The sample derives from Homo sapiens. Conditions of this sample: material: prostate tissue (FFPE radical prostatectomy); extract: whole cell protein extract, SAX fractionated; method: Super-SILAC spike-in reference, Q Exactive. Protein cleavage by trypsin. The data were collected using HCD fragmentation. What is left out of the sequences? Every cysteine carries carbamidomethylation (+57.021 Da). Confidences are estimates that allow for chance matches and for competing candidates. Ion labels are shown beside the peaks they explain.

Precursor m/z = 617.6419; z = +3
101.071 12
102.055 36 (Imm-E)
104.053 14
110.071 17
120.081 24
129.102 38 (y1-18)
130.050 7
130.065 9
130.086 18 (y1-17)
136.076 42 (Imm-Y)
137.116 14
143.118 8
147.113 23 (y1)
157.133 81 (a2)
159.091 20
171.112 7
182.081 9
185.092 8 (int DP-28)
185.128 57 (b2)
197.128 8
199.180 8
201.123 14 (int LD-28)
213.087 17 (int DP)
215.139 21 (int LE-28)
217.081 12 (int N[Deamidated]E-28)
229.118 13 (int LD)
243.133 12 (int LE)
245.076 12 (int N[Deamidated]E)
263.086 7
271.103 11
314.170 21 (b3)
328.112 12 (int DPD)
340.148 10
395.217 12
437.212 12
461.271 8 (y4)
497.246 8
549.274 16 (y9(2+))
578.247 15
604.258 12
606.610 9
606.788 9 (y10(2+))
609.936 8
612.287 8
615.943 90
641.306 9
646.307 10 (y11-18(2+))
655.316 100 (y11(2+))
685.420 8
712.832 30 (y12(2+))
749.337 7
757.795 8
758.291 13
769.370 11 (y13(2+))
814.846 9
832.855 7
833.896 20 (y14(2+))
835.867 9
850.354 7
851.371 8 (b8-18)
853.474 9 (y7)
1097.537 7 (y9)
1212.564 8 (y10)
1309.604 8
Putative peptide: ALELDPDN[Deamidated]ETYKSNLK, near certain, 99%
Chemical formula: C80H127N19O31
Calculated monoisotopic mass: 1849.8945 Da
Precursor error: +5.0 ppm
Protein match: Small glutamine-rich tetratricopeptide repeat-containing protein alpha (SGTA, O43765)
Protein positions: 185-200
Organism: Homo sapiens
Precursor neutral mass: 1849.904 Da
Stretches of unproven order: A1-L2, N8-E9, T10-K12, S13-L15